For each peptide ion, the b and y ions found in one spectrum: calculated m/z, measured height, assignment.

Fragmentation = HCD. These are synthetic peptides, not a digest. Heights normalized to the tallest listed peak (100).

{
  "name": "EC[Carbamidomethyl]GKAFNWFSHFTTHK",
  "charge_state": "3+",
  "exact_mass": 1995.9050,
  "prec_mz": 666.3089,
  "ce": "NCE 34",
  "masses": [147.113,284.172,290.081,385.219,385.701,429.217,486.267,502.751,546.234,633.336,652.812,693.302,726.346,761.865,770.394,807.345,825.912,854.423,857.426,934.438,1004.495,1190.574,1304.617],
  "heights": [100,32,22,19,24,17,36,9,7,59,10,14,11,20,29,17,8,20,78,6,46,9,9],
  "label": ["y1","y2","b2","y3","y6^2+","y7^2+","y4","y8^2+","b5","y5","y10^2+","b6","y11^2+","y12^2+","y6","b7","y13^2+","y14^2+","y7","y15^2+","y8","y9","y10"]
}

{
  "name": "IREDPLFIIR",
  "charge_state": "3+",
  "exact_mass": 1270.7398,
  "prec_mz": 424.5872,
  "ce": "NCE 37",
  "masses": [175.119,257.635,270.192,288.203,306.161,399.235,401.287,514.262,548.355,611.315,661.440,724.399],
  "heights": [32,10,8,23,3,7,35,100,72,36,3,9],
  "label": ["y1","b4^2+","b2","y2","b5^2+","b3","y3","b4","y4","b5","y5","b6"]
}

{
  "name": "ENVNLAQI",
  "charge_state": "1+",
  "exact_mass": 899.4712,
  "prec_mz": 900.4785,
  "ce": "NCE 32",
  "masses": [244.093,260.160,331.198,343.161,457.204,558.325,570.288,641.325,769.384],
  "heights": [77,28,15,57,61,4,100,54,10],
  "label": ["b2","y2","y3","b3","b4","y5","b5","b6","b7"]
}

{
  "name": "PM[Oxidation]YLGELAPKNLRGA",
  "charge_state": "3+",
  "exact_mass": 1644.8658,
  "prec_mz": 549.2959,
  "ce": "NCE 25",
  "masses": [245.095,303.178,329.703,378.230,408.159,413.748,416.262,470.290,521.243,530.305,534.812,563.322,578.264,619.864,658.399,701.396,707.307,755.452,774.914,820.391,826.489,891.428,939.573,1125.637],
  "heights": [44,1,2,86,11,13,2,42,7,15,3,31,2,26,6,100,29,42,36,12,6,9,2,3],
  "label": ["b2","y3","y6^2+","y7^2+","b3","y8^2+","y4","y9^2+","b4","y5","y10^2+","y11^2+","b5","y12^2+","y6","y13^2+","b6","y7","y14^2+","b7","y8","b8","y9","y11"]
}

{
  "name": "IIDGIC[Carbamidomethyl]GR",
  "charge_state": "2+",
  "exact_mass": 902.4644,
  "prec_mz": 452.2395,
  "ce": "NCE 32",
  "masses": [175.119,227.175,232.140,342.202,392.171,505.255,562.277,677.304,790.388],
  "heights": [3,8,2,2,7,2,43,100,20],
  "label": ["y1","b2","y2","b3","y3","y4","y5","y6","y7"]
}

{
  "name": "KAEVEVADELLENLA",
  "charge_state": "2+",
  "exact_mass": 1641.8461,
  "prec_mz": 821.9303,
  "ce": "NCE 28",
  "masses": [200.139,203.139,317.182,329.182,428.250,446.225,486.238,542.780,557.293,559.309,599.322,656.361,663.843,720.864,727.398,777.406,842.425,971.468,987.499,1084.552,1197.636,1326.679,1440.722],
  "heights": [23,19,13,9,14,9,15,37,17,5,44,44,49,32,20,100,14,48,1,97,48,23,9],
  "label": ["b2","y2","y3","b3","b4","y4","b9^2+","b10^2+","b5","y5","b11^2+","b6","b12^2+","b13^2+","b7","b14^2+","b8","b9","y9","b10","b11","b12","b13"]
}

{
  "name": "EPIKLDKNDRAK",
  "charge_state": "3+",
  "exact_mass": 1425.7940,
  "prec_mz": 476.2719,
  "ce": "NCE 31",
  "masses": [147.113,187.629,218.150,227.103,302.164,366.212,374.251,423.725,480.267,489.278,544.315,600.857,603.321,640.852,649.383,731.416,846.443,959.527],
  "heights": [22,8,4,3,24,78,20,29,78,41,100,56,89,77,9,12,7,8],
  "label": ["y1","y3^2+","y2","b2","y5^2+","y6^2+","y3","y7^2+","y8^2+","y4","y9^2+","y10^2+","y5","b11^2+","y11^2+","y6","y7","y8"]
}

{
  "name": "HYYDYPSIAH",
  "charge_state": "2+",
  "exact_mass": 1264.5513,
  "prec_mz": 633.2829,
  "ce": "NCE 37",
  "masses": [156.077,227.114,301.130,340.198,427.230,464.193,524.283,579.220,687.346,742.283,802.373,926.368,965.436],
  "heights": [100,39,53,5,3,7,14,26,5,20,1,5,2],
  "label": ["y1","y2","b2","y3","y4","b3","y5","b4","y6","b5","y7","b7","y8"]
}

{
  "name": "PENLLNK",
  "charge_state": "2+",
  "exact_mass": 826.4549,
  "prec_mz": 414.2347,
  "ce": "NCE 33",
  "masses": [147.113,227.103,244.166,261.156,341.146,374.240,454.230,487.324,567.314,601.367,730.409],
  "heights": [68,51,9,75,100,39,55,13,8,32,50],
  "label": ["y1","b2","y4^2+","y2","b3","y3","b4","y4","b5","y5","y6"]
}

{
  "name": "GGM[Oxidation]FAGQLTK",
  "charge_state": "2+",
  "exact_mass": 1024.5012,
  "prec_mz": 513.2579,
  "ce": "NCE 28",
  "masses": [147.113,248.160,262.086,361.245,409.154,456.236,480.191,484.747,489.303,537.213,546.325,617.362,665.271,764.430,778.355,879.403,911.466],
  "heights": [11,18,55,11,7,28,13,4,4,1,64,71,2,100,4,2,2],
  "label": ["y1","y2","b3","y3","b4","y8^2+","b5","y9^2+","y4","b6","y5","y6","b7","y7","b8","b9","y8"]
}

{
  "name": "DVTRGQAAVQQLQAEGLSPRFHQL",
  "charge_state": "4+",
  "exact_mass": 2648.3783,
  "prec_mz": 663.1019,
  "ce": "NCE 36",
  "masses": [132.102,215.103,260.160,352.198,364.688,397.219,399.224,400.206,442.741,449.741,472.251,499.283,513.770,527.793,529.273,544.288,577.799,592.315,627.833,634.341,657.331,691.862,728.369,748.404,797.442,799.406,812.434,845.458,876.463,884.474,898.474,997.558,1026.533,1054.579,1154.591,1183.622,1254.659,1382.718],
  "heights": [10,11,11,5,22,8,3,26,5,12,5,4,4,14,5,3,8,11,21,5,19,21,39,17,31,100,11,3,3,29,46,5,15,22,7,11,12,3],
  "label": ["y1","b2","y2","y9^3+","b7^2+","y3","y6^2+","b8^2+","y7^2+","b9^2+","b4","y8^2+","b10^2+","y9^2+","b5","y4","b11^2+","y10^2+","y11^2+","b12^2+","b6","y12^2+","b7","y13^2+","y6","b8","y14^2+","y23^3+","y15^2+","y7","b9","y8","b10","y9","b11","y10","y11","y12"]
}

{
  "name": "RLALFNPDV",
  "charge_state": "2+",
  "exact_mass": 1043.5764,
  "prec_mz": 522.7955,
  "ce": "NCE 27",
  "masses": [118.086,233.113,301.195,330.166,341.230,358.216,406.742,444.209,454.314,464.256,601.382,715.425,927.505],
  "heights": [4,2,1,44,2,4,1,4,11,2,21,100,17],
  "label": ["y1","y2","b5^2+","y3","b3","b6^2+","b7^2+","y4","b4","b8^2+","b5","b6","b8"]
}